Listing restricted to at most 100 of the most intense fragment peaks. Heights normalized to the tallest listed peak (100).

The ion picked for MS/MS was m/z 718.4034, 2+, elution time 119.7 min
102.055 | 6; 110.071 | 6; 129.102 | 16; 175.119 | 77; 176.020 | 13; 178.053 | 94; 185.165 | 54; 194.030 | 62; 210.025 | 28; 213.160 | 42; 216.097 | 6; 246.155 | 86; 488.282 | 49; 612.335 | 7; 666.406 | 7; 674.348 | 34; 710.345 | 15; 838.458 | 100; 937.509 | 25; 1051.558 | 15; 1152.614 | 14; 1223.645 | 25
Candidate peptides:
- LVATNVGDAVHALR | 99%
Calculated monoisotopic mass: 1434.7943 Da; Error: -1.4 ppm; Share of listed intensity explained: 48%; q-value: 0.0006; Protein match: LysR family transcriptional regulator (PP_5337, Q88C46); Location: 126-139; Taxon: Pseudomonas putida; Order taken from the database: L1-V2, G7-D8, A9-L13
Marked peaks:
| m/z | ion |
|---|---|
| 175.119 | y1 |
| 666.406 | y6 |
| 838.458 | y8 |
| 937.509 | y9 |
| 1051.558 | y10 |
| 1152.614 | y11 |
| 1223.645 | y12 |
| 612.335 | y12(2+) |
| 213.160 | b2 |
| 185.165 | a2 |
| 216.097 | int(TN) |
| 110.071 | Imm-H |

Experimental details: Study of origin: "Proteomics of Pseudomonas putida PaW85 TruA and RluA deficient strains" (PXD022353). The analysed material came from Pseudomonas putida KT2440. The sample: strain: PaW85 (KT2440 isogenic); material: whole cells; genotype: truA deletion; medium: M9 glucose + casamino acids; time: mid-log phase. Cleavage enzyme: trypsin. Recorded on LTQ Orbitrap XL.